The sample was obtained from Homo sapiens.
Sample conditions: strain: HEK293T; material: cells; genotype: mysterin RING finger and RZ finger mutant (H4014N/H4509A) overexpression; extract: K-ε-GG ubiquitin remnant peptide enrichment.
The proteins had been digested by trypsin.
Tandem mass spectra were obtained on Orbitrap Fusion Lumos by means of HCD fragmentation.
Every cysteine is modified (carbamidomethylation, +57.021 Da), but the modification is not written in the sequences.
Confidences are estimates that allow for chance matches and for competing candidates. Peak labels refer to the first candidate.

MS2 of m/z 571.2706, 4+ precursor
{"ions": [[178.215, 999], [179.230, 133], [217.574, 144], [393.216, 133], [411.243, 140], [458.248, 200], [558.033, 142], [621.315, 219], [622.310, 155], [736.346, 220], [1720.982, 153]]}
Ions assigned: 411.243 y3+, 622.310 y9++, 458.248 b4+, 621.315 b5+, 736.346 b6+
Peptide call: RFPGYDSESK(+114.04)EFNAEVHR - 90%
Elemental formula: C99H144N30O33; Theoretical neutral mass: 2281.0512 Da; Matched intensity: 35%; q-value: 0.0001; Protein match: Large ribosomal subunit protein uL18 (RPL5, P46777); Protein positions: 179-196; Taxon: Homo sapiens; Residues whose order the peaks leave open: R1-G4, S7-S9, K10-E15, V16-R18